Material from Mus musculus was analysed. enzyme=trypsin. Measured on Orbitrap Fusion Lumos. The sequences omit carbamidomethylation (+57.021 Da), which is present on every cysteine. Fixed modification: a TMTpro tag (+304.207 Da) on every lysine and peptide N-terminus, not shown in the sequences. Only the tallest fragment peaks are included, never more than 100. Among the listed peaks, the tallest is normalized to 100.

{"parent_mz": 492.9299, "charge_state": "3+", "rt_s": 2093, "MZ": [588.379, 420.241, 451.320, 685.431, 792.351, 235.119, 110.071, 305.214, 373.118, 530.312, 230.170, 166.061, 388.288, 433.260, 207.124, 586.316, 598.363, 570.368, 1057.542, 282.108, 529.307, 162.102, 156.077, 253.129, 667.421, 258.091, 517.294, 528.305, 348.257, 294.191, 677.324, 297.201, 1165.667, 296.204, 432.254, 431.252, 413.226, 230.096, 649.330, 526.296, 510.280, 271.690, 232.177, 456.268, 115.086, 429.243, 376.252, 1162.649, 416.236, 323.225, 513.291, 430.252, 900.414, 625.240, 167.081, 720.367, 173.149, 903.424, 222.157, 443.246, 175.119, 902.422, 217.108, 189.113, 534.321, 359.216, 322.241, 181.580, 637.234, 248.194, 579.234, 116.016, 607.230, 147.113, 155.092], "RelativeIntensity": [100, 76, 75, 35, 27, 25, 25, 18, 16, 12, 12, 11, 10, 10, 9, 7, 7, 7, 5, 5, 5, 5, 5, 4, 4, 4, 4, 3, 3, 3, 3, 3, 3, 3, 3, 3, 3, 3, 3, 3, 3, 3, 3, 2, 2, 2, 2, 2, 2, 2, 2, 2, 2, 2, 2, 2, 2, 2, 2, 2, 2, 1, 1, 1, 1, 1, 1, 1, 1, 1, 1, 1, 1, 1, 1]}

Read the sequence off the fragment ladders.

The neutral mass is 1475.768 Da for the 3+ precursor at m/z 492.9299.

Stepping through the y ions from the C-terminus, beginning from water plus a proton (19.018):
y1 451.320: +432.302 = K(+304.21)
y2 588.379: +137.059 = H
y3 685.431: +97.052 = P
y ion 1057.542: +372.111 = a gap (residues unknown)
From the final y ion to the whole peptide (MH+): 419.23 = D with the terminal +304.21

Start at 1.007 (a proton) and follow the b series from the N-terminus:
b1 420.241: +419.234 = D with the terminal +304.21
b2 517.294: +97.053 = P
b3 677.324: +160.030 = C(+57.02)
b4 792.351: +115.027 = D
Gap from the last b ion to MH+ - H2O: 666.41 = a gap (residues unknown)

The matching peptide is DPCDPHK; 1475.769 Da is its calculated mass.

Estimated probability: 98%
Peak assignments: 110.071 immonium H, 207.124 int(PH-CO), 230.096 int(PC-CO), 235.119 int(PH), 258.091 int(PC), 305.214 cleaved tag, 373.118 int(PCD), 420.241 b1, 451.320 y1, 517.294 b2, 570.368 y2-H2O, 588.379 y2, 607.230 int(PCDPH), 649.330 a3, 667.421 y3-H2O, 677.324 b3, 685.431 y3, 792.351 b4, 1057.542 y6